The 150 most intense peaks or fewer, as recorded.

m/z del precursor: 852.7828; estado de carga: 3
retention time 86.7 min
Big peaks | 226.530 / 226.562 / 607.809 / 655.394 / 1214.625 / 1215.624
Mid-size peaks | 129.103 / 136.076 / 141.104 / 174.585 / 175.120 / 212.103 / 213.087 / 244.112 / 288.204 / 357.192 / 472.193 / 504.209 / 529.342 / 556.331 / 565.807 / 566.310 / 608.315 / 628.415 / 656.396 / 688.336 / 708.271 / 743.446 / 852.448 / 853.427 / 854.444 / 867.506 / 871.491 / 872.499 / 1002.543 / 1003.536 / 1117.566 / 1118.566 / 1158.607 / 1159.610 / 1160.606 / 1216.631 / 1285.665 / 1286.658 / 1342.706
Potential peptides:
1. AKGWIVPNYELAPDMQDVQILR 0.99
Modifications: none; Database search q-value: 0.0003; Measured neutral mass: 2555.327 Da
Explained peaks:
175.120: y1+
288.204: y2+
529.342: y4+
628.415: y5+
743.446: y6+
871.491: y7+
1002.543: y8+
1117.566: y9+
1214.625: y10+
607.809: y10++
1285.665: y11+
556.331: b5+
655.394: b6+
1158.607: b10+
1342.706: b12+
212.103: int(PN)
213.087: int(PD)
357.192: int(GWI)
504.209: int(PNYE)
688.336: int(PNYELA)
136.076: Imm-Y
608.315: y10++ 13C
656.396: b6+ 13C
872.499: y7+ 13C
1118.566: y9+ 13C
1159.610: b10+ 13C
1160.606: b10+ 13C2
1215.624: y10+ 13C
1216.631: y10+ 13C2
1286.658: y11+ 13C

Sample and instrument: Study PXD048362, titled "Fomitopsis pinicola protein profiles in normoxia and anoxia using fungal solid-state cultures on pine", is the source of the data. Biological source: Fomitopsis pinicola. The sample was digested using trypsin. Instrument | Orbitrap Exploris 480.